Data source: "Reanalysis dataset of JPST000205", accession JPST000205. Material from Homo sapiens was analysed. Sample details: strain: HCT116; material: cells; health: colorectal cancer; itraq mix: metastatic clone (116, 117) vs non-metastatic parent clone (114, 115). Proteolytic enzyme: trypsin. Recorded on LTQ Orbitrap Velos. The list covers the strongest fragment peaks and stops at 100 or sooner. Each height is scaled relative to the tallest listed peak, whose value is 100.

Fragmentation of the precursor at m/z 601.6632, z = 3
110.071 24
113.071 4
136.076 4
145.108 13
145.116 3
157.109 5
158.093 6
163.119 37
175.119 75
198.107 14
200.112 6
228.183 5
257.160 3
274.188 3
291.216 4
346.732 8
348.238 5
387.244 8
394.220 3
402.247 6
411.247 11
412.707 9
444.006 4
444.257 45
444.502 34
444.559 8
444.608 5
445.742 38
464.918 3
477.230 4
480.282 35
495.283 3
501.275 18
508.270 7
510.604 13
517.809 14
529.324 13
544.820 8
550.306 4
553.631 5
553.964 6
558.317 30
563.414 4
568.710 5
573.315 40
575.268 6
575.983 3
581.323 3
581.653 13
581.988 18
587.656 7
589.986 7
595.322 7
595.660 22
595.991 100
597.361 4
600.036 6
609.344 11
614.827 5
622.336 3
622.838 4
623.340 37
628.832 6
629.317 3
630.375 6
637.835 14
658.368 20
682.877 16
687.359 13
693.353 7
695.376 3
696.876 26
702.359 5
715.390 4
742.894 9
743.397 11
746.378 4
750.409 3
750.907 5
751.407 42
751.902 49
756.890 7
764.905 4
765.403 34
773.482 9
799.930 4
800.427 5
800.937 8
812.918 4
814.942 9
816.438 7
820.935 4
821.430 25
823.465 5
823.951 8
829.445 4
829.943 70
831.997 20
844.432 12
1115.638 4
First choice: [iTRAQ4plex]-RVEEGEK[iTRAQ4plex]EFHVR, probability 99%
Mods: an iTRAQ 4-plex tag on the N-terminus and an iTRAQ 4-plex tag on K7 | Chemical formula: C73[13C]6H127N23[15N]2O23 | Precursor error: -0.1 ppm | Matched intensity: 47% | Cleavages seen: 10 of 11 | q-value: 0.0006 | Protein match: Platelet-activating factor acetylhydrolase 2, cytoplasmic (PAFAH2, Q99487) | Location: 170-181 | Taxon: Homo sapiens | Measured neutral mass: 1801.968 Da | Order not fixed by the main ion series: R1-V2
Assignments: 110.071 is Imm-H, 145.108 is cleaved tag, 157.109 is y1-H2O+, 158.093 is y1-NH3+, 175.119 is y1+, 257.160 is y2-NH3+, 274.188 is y2+, 394.220 is y3-NH3+, 402.247 is int. EK[iTRAQ4plex], 411.247 is y3+, 480.282 is y6++, 529.324 is b3+, 550.306 is b7-NH3++, 558.317 is y4+, 573.315 is y8++, 595.660 is parent-H2O+++, 595.991 is parent-NH3+++, 614.827 is b8-NH3++, 623.340 is b8++, 628.832 is y9-H2O++, 629.317 is y9-NH3++, 630.375 is a4+, 637.835 is y9++, 658.368 is b4+, 687.359 is y5+, 693.353 is y10-H2O++, 696.876 is b9++, 702.359 is y10++, 715.390 is b5+, 742.894 is y11-H2O++, 743.397 is y11-H2O++ 13C, 756.890 is b10-NH3++, 765.403 is b10++, 814.942 is b11++, 816.438 is a6+, 844.432 is b6+